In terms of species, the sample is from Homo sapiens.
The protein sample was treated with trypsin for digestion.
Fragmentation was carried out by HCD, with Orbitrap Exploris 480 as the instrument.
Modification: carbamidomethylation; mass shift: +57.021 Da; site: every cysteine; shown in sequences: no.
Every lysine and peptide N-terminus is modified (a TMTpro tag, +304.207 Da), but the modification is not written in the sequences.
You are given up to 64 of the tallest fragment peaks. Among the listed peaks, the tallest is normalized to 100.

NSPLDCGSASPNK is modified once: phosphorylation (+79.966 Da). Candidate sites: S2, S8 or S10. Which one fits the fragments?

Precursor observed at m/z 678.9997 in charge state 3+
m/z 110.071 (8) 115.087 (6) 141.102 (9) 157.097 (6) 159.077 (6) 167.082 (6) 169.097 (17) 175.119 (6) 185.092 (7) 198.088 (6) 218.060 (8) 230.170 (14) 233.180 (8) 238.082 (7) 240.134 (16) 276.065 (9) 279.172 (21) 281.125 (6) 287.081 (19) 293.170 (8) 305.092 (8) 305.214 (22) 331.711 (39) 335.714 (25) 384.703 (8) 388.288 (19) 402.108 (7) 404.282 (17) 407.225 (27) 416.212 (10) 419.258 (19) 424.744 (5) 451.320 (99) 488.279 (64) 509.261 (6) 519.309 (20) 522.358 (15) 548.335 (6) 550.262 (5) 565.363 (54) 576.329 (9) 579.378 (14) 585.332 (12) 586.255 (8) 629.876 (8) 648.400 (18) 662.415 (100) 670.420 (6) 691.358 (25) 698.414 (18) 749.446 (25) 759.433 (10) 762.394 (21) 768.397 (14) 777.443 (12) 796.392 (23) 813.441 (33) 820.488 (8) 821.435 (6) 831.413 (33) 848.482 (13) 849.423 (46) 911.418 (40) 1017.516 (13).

site: S2 | peptide: NS[Phospho]PLDCGSASPNK. A modification at S2 accounts for b2 at 586.255, b4 at 796.392 and b5 at 911.418, whereas one at S8 does not. Checked against y4 at 749.446, b4 at 796.392 and b5 at 911.418: S2 fits, no fit for S10.

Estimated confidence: 99%
Identified fragments:
m/z 157.097: int SP-CO
m/z 159.077: int SA
m/z 167.082: int SP-H2O
m/z 185.092: int SP
m/z 218.060: int CG
m/z 276.065: int DC
m/z 287.081: int CGS-H2O
m/z 305.092: int CGS
m/z 305.214: whole tag
m/z 331.711: y3^2
m/z 419.258: b1
m/z 451.320: y1
m/z 488.279: b2-H3PO4
m/z 548.335: y2-NH3
m/z 565.363: y2
m/z 585.332: b3-H3PO4
m/z 586.255: b2
m/z 662.415: y3
m/z 698.414: b4-H3PO4
m/z 749.446: y4
m/z 768.397: a4
m/z 796.392: b4
m/z 813.441: b5-H3PO4
m/z 820.488: y5
m/z 911.418: b5